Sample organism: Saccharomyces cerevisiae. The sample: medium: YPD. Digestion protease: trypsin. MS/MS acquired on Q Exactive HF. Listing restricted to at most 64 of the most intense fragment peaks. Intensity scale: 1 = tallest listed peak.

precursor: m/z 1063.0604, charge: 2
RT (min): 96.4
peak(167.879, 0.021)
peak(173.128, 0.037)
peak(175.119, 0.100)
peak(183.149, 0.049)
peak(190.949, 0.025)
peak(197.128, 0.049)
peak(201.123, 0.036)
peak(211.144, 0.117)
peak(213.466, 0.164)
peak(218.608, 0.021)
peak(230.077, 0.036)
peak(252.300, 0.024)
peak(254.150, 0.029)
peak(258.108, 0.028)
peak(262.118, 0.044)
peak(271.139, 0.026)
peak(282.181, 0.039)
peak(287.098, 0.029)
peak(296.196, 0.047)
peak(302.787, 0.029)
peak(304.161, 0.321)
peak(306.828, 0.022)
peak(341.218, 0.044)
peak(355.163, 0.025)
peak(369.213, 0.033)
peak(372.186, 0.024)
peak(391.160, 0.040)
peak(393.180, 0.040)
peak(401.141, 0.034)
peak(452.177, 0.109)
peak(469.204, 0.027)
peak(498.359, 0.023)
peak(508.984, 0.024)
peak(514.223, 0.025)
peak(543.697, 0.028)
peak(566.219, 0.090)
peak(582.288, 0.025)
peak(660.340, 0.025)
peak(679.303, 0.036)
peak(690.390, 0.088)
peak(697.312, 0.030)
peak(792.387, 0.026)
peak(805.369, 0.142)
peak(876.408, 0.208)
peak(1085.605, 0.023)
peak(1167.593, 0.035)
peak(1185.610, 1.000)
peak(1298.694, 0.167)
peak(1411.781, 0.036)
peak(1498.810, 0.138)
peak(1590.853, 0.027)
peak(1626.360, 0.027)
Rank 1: INDNGLSLIPLVAPSTTDER (strong)
Calculated monoisotopic mass: 2124.1063 Da; Mass error: -0.0 ppm; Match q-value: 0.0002; Source protein: Tryptophan synthase (TRP5, P00931); Residues: 144-163; Species: Saccharomyces cerevisiae; Observed mass: 2124.106 Da; Stretches of unproven order: I1-G5, P10-V12, P14-D18
Assigned peaks:
m/z 1185.610: y11
m/z 304.161: y2
m/z 876.408: y8
m/z 1298.694: y12
m/z 805.369: y7
m/z 1498.810: y14
m/z 211.144: int(IP)
m/z 175.119: y1
m/z 183.149: int(IP-CO)
m/z 173.128: int(LS-CO)
m/z 230.077: int(ND)
m/z 201.123: int(LS)
m/z 1411.781: y13
m/z 1167.593: y11-H2O
m/z 401.141: int(NDNG)
m/z 697.312: b7-NH3
m/z 287.098: int(DNG)
m/z 514.223: b5
m/z 372.186: int(NGLS)